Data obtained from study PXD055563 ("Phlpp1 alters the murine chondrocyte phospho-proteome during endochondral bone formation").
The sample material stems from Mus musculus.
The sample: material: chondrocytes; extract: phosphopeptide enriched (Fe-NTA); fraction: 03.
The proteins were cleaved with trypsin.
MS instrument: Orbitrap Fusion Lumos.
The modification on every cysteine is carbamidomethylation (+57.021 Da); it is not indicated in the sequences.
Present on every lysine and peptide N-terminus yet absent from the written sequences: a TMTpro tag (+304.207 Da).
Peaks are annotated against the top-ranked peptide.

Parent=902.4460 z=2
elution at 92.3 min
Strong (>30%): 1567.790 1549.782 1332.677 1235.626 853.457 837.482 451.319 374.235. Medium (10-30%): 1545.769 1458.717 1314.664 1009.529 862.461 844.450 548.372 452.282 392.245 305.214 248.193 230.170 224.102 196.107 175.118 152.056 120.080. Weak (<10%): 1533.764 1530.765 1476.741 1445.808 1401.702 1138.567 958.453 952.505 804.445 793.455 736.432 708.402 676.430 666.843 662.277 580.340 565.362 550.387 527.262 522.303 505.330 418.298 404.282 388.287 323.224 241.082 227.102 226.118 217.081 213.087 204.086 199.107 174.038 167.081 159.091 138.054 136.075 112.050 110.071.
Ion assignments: 175.118 [y1 +R], 522.303 [y4 +FLS], 736.432 [y6 +TL], 837.482 [y7 +T], 952.505 [y8 +D], 1009.529 [y9 +G], 1138.567 [y10 +E], 1235.626 [y11 +P], 1332.677 [y12 +P], 666.843 [y12++], 1314.664 [y12-H2O], 853.457 [precursor-H3PO4++], 120.080 [immonium F], 305.214 [whole tag]
Best candidate: S(+79.97)PPEGDTTLFLSR
Probability correct: 99%
Other possibilities: n/a
Elemental formula: C70[13C]7H124N17[15N]2O28P; Theoretical neutral mass: 1802.8776 Da; Precursor mass error: -0.1 ppm; Matched intensity: 35%; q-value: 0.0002; Protein match: Death-inducer obliterator 1 (Dido1, Q8C9B9); Precursor neutral mass: 1802.877 Da; Order not fixed by the main ion series: T8-L9, F10-S12